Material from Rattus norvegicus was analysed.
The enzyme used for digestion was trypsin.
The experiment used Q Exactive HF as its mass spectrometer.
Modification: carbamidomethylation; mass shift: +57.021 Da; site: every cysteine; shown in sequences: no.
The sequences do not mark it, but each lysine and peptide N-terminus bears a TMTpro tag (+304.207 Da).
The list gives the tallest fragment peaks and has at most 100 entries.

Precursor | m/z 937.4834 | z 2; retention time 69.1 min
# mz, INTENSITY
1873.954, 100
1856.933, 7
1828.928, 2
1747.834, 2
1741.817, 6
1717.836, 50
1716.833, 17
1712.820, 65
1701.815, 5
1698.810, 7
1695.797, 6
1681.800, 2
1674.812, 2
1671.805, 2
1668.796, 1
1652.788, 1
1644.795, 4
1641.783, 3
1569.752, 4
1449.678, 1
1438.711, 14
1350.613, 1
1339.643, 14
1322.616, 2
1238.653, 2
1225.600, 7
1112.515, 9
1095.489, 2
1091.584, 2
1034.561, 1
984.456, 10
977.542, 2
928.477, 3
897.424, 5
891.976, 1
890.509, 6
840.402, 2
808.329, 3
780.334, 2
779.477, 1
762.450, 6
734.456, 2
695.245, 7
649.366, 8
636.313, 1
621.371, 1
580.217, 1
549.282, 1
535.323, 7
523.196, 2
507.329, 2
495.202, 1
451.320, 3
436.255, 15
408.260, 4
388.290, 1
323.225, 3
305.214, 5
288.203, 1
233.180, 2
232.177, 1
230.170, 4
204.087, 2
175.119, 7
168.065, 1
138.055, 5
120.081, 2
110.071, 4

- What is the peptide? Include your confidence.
  MVNLQSGGFSCTIR
Confidence in the match: 99%

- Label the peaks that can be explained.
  {"120.081": "imm. F", "175.119": "y1", "288.203": "y2", "305.214": "whole tag", "408.260": "a1", "436.255": "b1", "507.329": "a2", "535.323": "b2", "549.282": "y4", "621.371": "a3", "636.313": "y5", "649.366": "b3", "734.456": "a4", "762.450": "b4", "840.402": "y7", "890.509": "b5", "897.424": "y8", "928.477": "precursor-H2O²⁺", "977.542": "b6", "984.456": "y9", "1034.561": "b7", "1091.584": "b8", "1095.489": "y10-NH3", "1112.515": "y10", "1225.600": "y11", "1238.653": "b9", "1322.616": "y12-NH3", "1339.643": "y12", "1438.711": "y13", "1873.954": "precursor"}

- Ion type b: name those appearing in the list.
  b1, b2, b3, b4, b5, b6, b7, b8 and b9.